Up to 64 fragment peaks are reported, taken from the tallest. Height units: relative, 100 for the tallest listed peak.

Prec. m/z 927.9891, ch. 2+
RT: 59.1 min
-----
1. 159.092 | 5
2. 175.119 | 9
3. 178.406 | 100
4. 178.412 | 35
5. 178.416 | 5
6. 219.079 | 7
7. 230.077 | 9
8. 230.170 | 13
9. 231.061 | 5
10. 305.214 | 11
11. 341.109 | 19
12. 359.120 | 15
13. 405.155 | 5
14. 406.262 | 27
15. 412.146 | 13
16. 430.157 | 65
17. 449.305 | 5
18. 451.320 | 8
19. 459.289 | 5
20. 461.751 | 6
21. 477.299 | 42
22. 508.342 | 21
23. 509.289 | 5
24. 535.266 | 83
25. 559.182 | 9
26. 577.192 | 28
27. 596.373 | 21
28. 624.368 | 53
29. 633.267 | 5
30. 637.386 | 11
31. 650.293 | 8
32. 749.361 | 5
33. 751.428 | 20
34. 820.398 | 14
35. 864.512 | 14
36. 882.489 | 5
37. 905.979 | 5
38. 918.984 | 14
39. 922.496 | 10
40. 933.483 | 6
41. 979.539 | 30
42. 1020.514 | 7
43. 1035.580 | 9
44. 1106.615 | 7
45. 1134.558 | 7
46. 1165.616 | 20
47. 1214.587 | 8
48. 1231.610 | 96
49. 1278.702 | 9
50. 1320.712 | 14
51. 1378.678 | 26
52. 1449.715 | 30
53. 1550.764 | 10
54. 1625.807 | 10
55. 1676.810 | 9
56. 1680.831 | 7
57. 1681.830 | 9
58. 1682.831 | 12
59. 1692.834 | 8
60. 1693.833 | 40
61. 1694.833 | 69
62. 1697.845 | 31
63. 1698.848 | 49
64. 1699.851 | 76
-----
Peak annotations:
175.119,y1
535.266,y4
650.293,y5
749.361,y6
820.398,y7
933.483,y8
1020.514,y9
1134.558,y10
1231.610,y11
1378.678,y12
1449.715,y13
406.262,b1
477.299,b2
624.368,b3
922.496,b6
1035.580,b7
1106.615,b8
1320.712,b10
405.155,y3-NH3
633.267,y5-NH3
1214.587,y11-NH3
459.289,b2-H2O
449.305,a2
596.373,a3
918.984,precursor-H2O++
305.214,cleaved tag
Possible identities:
  [TMTpro]-TAFPNSIAVDLC[Carbamidomethyl]SR | 99%
Modified residues: a TMTpro tag on the N-terminus and carbamidomethylation on C12
Calculated mass: 1853.9630 Da
Explained intensity: 39%
Protein: HEAT repeat-containing protein 3 (HEATR3, Q7Z4Q2)
Residues: 435-448
Species: Homo sapiens
Residues whose order the peaks leave open: L11-S13

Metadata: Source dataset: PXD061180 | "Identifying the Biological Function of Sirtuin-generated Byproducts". organism=Homo sapiens. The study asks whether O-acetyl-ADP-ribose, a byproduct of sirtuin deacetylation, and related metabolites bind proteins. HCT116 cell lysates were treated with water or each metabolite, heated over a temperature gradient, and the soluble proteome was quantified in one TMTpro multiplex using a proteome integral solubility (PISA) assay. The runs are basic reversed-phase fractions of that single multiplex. The sample: strain: HCT116; material: cell lysate; extract: soluble fraction after 48-58 °C heat gradient; multiplexed treatments: water control, O-acetyl-ADP-ribose, ADP-ribose, nicotinamide, NAD, AMP (1 mM each). The digesting enzyme was trypsin. Fragment spectra were generated by HCD and measured on Orbitrap Fusion Lumos.